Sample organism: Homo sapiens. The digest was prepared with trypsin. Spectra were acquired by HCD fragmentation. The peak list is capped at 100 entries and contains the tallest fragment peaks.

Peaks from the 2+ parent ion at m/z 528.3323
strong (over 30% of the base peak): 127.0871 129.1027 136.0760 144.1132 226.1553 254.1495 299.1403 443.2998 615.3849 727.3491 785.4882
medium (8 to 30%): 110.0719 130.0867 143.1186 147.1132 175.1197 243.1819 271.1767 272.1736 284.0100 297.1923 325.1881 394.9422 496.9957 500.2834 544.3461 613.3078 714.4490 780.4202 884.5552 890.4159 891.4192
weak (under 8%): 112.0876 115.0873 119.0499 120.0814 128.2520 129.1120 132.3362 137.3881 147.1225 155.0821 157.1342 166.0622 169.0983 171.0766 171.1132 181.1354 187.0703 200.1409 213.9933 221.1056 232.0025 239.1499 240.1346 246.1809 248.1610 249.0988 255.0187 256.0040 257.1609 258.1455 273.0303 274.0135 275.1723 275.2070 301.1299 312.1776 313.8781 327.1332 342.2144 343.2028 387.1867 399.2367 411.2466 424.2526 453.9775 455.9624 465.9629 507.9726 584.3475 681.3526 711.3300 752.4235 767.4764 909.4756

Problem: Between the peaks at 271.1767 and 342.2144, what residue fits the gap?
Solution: A gap of 71.0377 fits alanine (A), residue mass 71.0371.

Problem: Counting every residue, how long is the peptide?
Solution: Peptide length = 10 residues.

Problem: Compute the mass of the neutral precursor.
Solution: With 1.00728 as the proton mass, (m/z − 1.00728) × 2 = 1054.650 Da.

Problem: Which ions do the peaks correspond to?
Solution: 785.4882: y8; 129.1027: y1-H2O; 615.3849: y6; 144.1132: a1; 254.1495: b2-NH3; 443.2998: y4; 243.1819: a2; 714.4490: y7; 325.1881: b3-NH3; 147.1132: y1; 271.1767: b2; 297.1923: int(PAK); 130.0867: y1-NH3; 544.3461: y5; 884.5552: y9; 342.2144: b3; 767.4764: y8-H2O; 275.2070: y2; 424.2526: b4-NH3

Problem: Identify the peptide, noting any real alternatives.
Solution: [+43.0058]-KVAVATPAKK, 0.98

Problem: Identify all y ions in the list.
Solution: y1, y2, y4, y5, y6, y7, y8 and y9.